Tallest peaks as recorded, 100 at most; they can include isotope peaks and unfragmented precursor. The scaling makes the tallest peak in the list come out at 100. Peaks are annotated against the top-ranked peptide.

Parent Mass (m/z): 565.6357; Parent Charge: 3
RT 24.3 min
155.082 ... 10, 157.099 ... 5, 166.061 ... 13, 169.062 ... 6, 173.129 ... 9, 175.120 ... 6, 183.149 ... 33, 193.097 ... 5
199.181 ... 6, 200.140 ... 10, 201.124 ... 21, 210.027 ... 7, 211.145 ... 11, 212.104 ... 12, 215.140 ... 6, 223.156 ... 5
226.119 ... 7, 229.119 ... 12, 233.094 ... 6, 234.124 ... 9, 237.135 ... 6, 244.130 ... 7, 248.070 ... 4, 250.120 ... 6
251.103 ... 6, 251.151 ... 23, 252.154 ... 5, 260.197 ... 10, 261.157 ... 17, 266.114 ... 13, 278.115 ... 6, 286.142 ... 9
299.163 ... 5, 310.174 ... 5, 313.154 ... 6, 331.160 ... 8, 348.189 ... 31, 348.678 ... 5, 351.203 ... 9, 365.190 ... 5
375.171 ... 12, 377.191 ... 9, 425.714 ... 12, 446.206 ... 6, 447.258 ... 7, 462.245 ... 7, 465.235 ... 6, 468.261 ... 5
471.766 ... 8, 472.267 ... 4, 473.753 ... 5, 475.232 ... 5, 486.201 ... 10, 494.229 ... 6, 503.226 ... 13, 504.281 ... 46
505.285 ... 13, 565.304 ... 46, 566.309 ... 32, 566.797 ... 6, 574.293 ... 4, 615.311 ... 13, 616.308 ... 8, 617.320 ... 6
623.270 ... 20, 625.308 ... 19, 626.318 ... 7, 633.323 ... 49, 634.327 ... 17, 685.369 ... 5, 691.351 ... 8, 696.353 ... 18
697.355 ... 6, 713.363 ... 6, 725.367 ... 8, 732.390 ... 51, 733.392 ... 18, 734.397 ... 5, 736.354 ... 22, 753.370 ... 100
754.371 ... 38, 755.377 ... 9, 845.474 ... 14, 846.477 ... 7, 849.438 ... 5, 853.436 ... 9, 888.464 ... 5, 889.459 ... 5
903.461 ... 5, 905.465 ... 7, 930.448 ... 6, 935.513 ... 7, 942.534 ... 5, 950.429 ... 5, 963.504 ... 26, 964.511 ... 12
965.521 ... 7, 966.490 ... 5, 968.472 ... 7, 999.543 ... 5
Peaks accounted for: 261.157 y2 | 348.189 y3 | 447.258 y4 | 504.281 y5 | 633.323 y6 | 732.390 y7 | 845.474 y8 | 942.534 y9 | 471.766 y9^2 | 999.543 y10 | 617.320 y12^2 | 251.151 b2 | 462.245 b4 | 625.308 b5 | 313.154 b5^2 | 696.353 b6 | 348.678 b6^2 | 753.370 b7 | 377.191 b7^2 | 425.714 b8^2 | 963.504 b9 | 244.130 y2-NH3 | 331.160 y3-NH3 | 615.311 y6-H2O | 736.354 b7-NH3 | 473.753 b9-NH3^2 | 223.156 a2 | 935.513 a9 | 155.082 internal GP | 157.099 internal GV | 183.149 internal PI-CO | 201.124 internal VE-CO | 211.145 internal PI | 212.104 internal PN | 226.119 internal AGP | 229.119 internal VE | 250.120 internal NY-CO | 278.115 internal NY | 286.142 internal VEG | 446.206 internal PNYA | 503.226 internal PNYAG | 252.154 b2 M+1 | 472.267 y9^2 M+1 | 505.285 y5 M+1 | 634.327 y6 M+1 | 697.355 b6 M+1 | 733.392 y7 M+1 | 734.397 y7 M+2 | 754.371 b7 M+1 | 755.377 b7 M+2 | 846.477 y8 M+1 | 964.511 b9 M+1 | 965.521 b9 M+2
Proposed sequence: IHPNYAGPIVEGVSNK
Probability correct: 99%
Runners-up: none
Modifications: none
Chemical formula: C76H119N21O23
Explained intensity: 67%
Cleavages seen: 12 of 15
Residues the ladder does not order: I1-H2, P3-N4, N15-K16

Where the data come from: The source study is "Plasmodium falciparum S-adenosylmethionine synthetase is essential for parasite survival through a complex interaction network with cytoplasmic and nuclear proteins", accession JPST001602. Conditions of this sample: organism: Plasmodium falciparum; strain: NF54; extract: streptavidin pull-down of biotinylated proteins; method: nanoLC-MS/MS Orbitrap Exploris 480 DDA positive mode. Digestion protease: trypsin. Fragmentation by HCD.